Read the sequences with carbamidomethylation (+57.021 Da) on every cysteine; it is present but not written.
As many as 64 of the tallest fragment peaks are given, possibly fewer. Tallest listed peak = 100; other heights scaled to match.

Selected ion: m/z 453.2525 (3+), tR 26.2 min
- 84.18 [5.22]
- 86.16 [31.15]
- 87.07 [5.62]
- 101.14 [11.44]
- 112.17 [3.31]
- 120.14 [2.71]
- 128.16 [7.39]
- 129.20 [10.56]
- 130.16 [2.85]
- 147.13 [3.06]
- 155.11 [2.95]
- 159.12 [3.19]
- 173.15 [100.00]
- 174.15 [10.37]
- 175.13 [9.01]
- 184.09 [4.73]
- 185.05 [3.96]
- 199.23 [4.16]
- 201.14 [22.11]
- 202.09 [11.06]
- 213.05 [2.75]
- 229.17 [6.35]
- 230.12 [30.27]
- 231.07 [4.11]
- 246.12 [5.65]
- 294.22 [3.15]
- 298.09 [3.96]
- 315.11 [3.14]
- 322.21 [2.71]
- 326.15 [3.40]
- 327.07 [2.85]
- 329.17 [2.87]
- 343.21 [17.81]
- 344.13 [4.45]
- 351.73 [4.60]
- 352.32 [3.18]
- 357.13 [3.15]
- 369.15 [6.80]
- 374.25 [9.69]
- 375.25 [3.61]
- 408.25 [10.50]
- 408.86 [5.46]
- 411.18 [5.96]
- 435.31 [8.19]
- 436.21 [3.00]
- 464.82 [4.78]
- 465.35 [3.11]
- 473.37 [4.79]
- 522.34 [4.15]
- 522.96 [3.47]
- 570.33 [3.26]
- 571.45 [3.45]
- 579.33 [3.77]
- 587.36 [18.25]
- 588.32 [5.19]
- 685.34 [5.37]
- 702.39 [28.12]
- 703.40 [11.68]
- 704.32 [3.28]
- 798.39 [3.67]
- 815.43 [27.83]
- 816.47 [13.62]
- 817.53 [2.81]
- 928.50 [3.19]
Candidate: TVNDILDNVKAR (99%)
Elemental formula: C57H100N18O20
Calculated monoisotopic mass: 1356.7361 Da
Precursor error: -0.3 ppm
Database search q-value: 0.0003
Protein: Histidinol dehydrogenase (hisD, P06988)
Organism: Escherichia coli
Ion assignments:
86.16 → immonium L/I
101.14 → b2++
173.15 → a2
175.13 → y1
201.14 → b2
246.12 → y2
294.22 → y5++
315.11 → b3
351.73 → y6++
374.25 → y3
408.25 → y7++
464.82 → y8++
473.37 → y4
522.34 → y9++
579.33 → y10++
587.36 → y5
588.32 → y5 isotope
702.39 → y6
703.40 → y6 isotope
815.43 → y7
816.47 → y7 isotope
928.50 → y8

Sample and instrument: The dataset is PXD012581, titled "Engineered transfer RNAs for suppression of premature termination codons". Organisms in this study: Escherichia coli and Homo sapiens. Sample details: strain: HEK293; material: affinity-purified histidinol dehydrogenase protein (gel band). Proteins were proteolysed with trypsin. Instrument = Orbitrap Fusion Lumos. Fragment m/z values are accurate only to about 0.5.